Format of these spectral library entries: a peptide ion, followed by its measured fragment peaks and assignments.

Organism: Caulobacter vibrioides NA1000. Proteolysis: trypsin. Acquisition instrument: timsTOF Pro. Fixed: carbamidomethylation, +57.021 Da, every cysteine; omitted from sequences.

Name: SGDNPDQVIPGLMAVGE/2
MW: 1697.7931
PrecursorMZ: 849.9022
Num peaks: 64
228.132 5 QV internal
249.109 7
294.139 6
302.152 6 GLM internal
302.191 6
304.149 5 y3
358.096 5
370.207 6
371.189 7
371.213 9
399.204 7 PGLM internal
427.234 6
470.240 9 PGLMA internal
472.263 7
480.228 7
531.333 8
537.215 9
554.242 9
569.310 9 PGLMAV internal
583.292 5
584.290 9
597.280 6
597.302 14
606.261 6
612.339 6
627.326 10
630.274 6
631.292 6
640.772 8
641.787 8
654.307 10
657.341 6
675.799 8
676.326 5 y7
698.325 32
700.296 7
718.554 6
724.313 5
750.325 6
773.381 100 y8
780.287 6
785.333 8
796.312 11 b8-NH3
811.332 6
813.290 6
813.337 29 b8
813.381 7
842.899 10
874.404 5
886.468 18 y9
908.397 21 b9-H2O
910.402 12
926.429 36 b9
926.492 12
928.419 18
950.406 6
961.402 7
985.536 7 y10
1080.505 5 b11
1193.593 6 b12
1194.590 32
1213.537 6
1324.625 100 b13
1350.573 9
Confidence: high

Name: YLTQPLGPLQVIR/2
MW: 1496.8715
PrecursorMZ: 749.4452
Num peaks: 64
215.137 9
240.090 8
243.108 8
277.155 27 b2
277.167 6
288.205 9 y2
299.179 8
329.223 6
360.188 13 b3-H2O
387.266 8 y3
395.226 10
408.167 6
414.252 6
421.216 7
422.244 6
432.223 6
442.189 7
487.798 6
488.236 8
497.818 12
506.258 19 b4
509.315 8
515.329 7 y4
515.344 6
525.698 6
554.335 6
587.341 6
588.289 6
603.854 6
611.375 6 y11 2+
612.370 8
622.593 6
627.625 8
628.415 7 y5
649.674 6
656.368 28
670.384 8
699.366 6 b6-NH3
715.048 8
716.391 7 b6
717.406 8
725.469 14 y6
728.935 7
743.371 6
744.403 7
751.914 10
756.439 13
768.926 7
782.494 16 y7
859.452 8
874.474 6
895.569 6 y8
896.581 7
959.533 21
972.479 6
992.625 100 y9
994.632 22
1031.537 12
1087.581 7
1157.551 6
1204.713 10 y11-NH3
1258.719 8
1287.625 6
1479.865 26
Confidence: high

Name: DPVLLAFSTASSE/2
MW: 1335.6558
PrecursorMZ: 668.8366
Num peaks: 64
219.096 14
276.156 9
286.139 16
309.215 9
310.190 15
311.157 49
312.152 40 b3
343.229 12
367.173 14
380.228 10
381.220 12
382.166 10
388.251 12
393.159 10 y4
395.269 11
397.244 14 a4
398.164 10
406.160 11
425.236 22 b4
425.249 15
426.230 9
431.743 10
433.208 10
454.744 10
455.204 18
458.639 9
472.218 15
490.260 13
494.207 30 y5
510.329 15
523.746 9
525.275 21
527.227 14
538.328 31 b5
539.320 19
560.309 11
568.291 11
577.238 13
593.351 14
594.281 9
609.355 100 b6
610.420 10
614.351 9
642.325 10
643.340 10
661.333 12
670.839 9
703.287 9
712.374 11
728.302 15 y7
734.328 10
750.329 9
756.433 60 b7
767.376 9
812.428 10
858.407 12
888.541 10
908.489 25
927.499 14
945.511 9
951.519 10
983.596 12
997.541 36 b10-H2O
998.529 11
Confidence: high

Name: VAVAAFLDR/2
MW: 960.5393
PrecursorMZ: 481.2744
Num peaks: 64
197.128 2
225.158 3
236.166 5
245.134 3
257.138 2
257.159 6
261.156 2
270.176 6
288.202 2
297.199 2
298.150 3
341.215 5 b4
343.194 2
345.678 6
350.690 7
370.689 4
386.201 2 y3-NH3
401.216 3
403.207 4
403.228 5 y3
403.238 4
420.255 3
435.267 3
441.288 4
498.803 3
506.272 2
506.305 19
507.319 4
534.367 2
536.342 2
550.295 14 y4
558.814 3
572.311 5
577.326 2
593.795 3
603.317 3 y5-H2O
617.341 3
621.333 100 y5
692.371 92 y6
692.398 9
693.352 6
693.424 3
695.393 3
707.455 2
718.384 49
719.352 2
720.431 3
722.409 2
731.413 2
733.897 6
736.419 3
791.416 2
791.439 62 y7
792.472 3
793.456 3
801.412 2
807.422 2
815.939 6
834.452 2
847.521 2
862.475 27 y8
862.509 2
880.328 2
951.573 2
Confidence: high